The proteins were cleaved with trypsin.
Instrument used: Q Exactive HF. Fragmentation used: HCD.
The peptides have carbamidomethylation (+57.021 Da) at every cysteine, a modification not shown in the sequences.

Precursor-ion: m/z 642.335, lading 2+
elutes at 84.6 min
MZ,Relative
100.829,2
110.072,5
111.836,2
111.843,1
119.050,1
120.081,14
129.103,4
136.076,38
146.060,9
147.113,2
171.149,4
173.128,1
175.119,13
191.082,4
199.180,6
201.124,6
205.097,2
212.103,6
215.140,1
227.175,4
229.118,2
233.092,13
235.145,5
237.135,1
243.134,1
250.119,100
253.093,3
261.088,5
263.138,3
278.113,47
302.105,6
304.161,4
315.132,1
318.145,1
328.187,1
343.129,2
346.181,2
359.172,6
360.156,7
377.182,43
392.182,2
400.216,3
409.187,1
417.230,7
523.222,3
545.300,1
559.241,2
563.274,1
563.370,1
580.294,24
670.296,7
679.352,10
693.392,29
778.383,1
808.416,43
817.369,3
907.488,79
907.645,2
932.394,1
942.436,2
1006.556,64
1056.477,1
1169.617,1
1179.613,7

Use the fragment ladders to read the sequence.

The precursor at m/z 642.335, charge 2+, has a neutral mass of 1282.655 Da.

y ladder (C-terminus first), start = water + proton (19.018):
y1 175.119: +156.101 = R
y2 304.161: +129.042 = E
y? 693.392: +389.231 = a gap, not read here
y? 808.416: +115.024 = D
y? 907.488: +99.072 = V
y? 1006.556: +99.068 = V
y? 1169.617: +163.061 = Y
From the last y ion to the intact peptide (MH+): 114.05 = N

The b-ion series, read from the N-terminus, with a start of 1.007 (one proton):
b2 278.113: +277.106 = perhaps N + Y (order unknown)
b3 377.182: +99.069 = V

Together the steps give NYVVD[gap 389.231]ER, with each open stretch written as its mass.

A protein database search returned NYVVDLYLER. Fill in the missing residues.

Gap 389.231 -> LYL (389.231)
Peptide mass: 1282.656 Da (calculated).

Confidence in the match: confident, 99%
Assigned peaks:
* 175.119 = y_1 +R
* 304.161 = y_2 +E
* 693.392 = y_5 +LYL
* 808.416 = y_6 +D
* 907.488 = y_7 +V
* 1006.556 = y_8 +V
* 1169.617 = y_9 +Y
* 278.113 = b_2 +NY
* 377.182 = b_3 +V
* 400.216 = y_3-NH3
* 261.088 = b_2-NH3
* 359.172 = b_3-H2O
* 360.156 = b_3-NH3
* 250.119 = a_2
* 201.124 = int DL-CO
* 215.140 = int LE-CO
* 229.118 = int DL
* 235.145 = int YV-CO
* 243.134 = int LE
* 263.138 = int YV
* 328.187 = int VDL
* 392.182 = int DLY
* 136.076 = Imm-Y
Probably mixed in: DHGVNFFDNAEVYANGR, charge 3, m/z 642.29; its peaks: b_2 253.093, y_3 346.181, b_5 523.222, b_6 670.296, y_6 679.352, b_8 932.394